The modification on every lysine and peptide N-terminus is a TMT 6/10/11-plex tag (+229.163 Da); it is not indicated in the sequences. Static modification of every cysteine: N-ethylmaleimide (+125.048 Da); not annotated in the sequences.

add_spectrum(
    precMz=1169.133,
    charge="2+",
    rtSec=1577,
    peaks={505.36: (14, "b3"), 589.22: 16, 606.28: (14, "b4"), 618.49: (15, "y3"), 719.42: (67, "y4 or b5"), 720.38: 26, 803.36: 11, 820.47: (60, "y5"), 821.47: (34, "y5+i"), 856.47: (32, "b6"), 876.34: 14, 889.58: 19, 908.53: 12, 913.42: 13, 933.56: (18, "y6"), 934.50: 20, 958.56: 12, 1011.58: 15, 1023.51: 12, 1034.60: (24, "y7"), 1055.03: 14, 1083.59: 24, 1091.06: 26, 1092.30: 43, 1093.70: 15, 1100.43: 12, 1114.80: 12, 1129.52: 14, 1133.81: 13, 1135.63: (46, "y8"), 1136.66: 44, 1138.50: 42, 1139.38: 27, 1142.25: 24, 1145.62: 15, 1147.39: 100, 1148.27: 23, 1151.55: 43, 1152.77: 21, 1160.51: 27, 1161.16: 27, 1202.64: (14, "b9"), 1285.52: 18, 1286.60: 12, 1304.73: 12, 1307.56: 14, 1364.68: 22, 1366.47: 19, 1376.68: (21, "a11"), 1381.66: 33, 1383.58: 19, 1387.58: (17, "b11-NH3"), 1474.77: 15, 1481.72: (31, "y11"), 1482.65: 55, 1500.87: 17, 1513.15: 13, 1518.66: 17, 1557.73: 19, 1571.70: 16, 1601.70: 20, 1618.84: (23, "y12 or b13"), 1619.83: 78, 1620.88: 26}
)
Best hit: STSTLHTNMTTLTTNQK 99%
Modified residues: only the fixed ones
Theoretical neutral mass: 2336.2412 Da
Backbone bonds with an ion: 8 of 16
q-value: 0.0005
Precursor neutral mass: 2336.251 Da

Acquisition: The biological material was derived from Mus musculus. Proteins were digested with trypsin. Instrument: LTQ Orbitrap Velos, CID. MS2 resolution: low (0.5 m/z tolerance).